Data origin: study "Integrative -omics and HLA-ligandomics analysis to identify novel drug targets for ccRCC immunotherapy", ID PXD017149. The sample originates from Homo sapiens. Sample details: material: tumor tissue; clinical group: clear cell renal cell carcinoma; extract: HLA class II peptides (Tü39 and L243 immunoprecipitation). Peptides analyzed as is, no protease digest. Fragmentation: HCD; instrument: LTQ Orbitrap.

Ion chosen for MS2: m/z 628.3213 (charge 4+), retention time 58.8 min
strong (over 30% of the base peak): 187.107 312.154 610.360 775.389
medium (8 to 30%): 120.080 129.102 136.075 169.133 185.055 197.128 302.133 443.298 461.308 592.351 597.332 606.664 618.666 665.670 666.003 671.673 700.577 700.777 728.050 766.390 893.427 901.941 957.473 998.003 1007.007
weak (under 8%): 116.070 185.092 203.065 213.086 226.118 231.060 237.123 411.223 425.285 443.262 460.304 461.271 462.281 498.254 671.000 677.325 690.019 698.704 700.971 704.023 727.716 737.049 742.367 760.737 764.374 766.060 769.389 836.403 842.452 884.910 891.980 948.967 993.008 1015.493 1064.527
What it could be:
* DDGTGQKQIWRIEGSNKVPVDPA: 90%
Modified residues: none | Elemental formula: C108H172N32O37 | Calculated mass: 2509.2561 Da | Precursor error: -0.0 ppm | Intensity explained: 44% | Bonds covered: 9 of 22 | Organism: Homo sapiens
Fragment matches: 187.107: y2; 203.065: a2; 231.060: b2; 302.133: y3; 312.154: int. PVD; 411.223: int. VPVD; 498.254: y5; 671.673: b18+++; 704.023: b19+++; 737.049: b20+++; 760.737: y21+++; 764.374: b13++; 775.389: b21+++; 836.403: b15++; 884.910: b16-NH3++; 893.427: b16++; 948.967: b17-NH3++; 957.473: b17++; 998.003: b18-H2O++; 1007.007: b18++